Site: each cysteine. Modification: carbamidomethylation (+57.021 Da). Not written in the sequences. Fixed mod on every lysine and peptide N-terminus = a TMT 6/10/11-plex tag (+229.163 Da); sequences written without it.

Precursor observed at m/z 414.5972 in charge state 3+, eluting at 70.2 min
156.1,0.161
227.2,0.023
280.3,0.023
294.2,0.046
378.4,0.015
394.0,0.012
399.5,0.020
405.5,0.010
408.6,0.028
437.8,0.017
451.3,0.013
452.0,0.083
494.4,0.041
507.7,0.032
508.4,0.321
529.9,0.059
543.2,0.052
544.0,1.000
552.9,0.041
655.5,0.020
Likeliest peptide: KPAFLAH
Match probability: 99%
Could also be: none found
Monoisotopic mass: 1240.7698 Da; Backbone bonds with an ion: 4 of 6; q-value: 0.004; Source protein: methionine--tRNA ligase (PAPYR_783, A0ABQ8UUG6); Organism: Paratrimastix pyriformis; Measured neutral mass: 1240.770 Da
Assignments:
b6++	544.0
b5++	508.4
y1	156.1
b4++	452.0
b1++	294.2
y2	227.2
y6	655.5

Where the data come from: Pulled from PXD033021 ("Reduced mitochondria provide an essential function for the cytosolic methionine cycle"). Origin (species): Paratrimastix pyriformis. Experimental condition: material: cells; tmt channels: differential centrifugation subcellular fractions (LOPIT). The sample was digested using trypsin. For these measurements the instrument was Orbitrap Fusion and fragmentation was done by CID. MS2 resolution: low (0.5 m/z tolerance).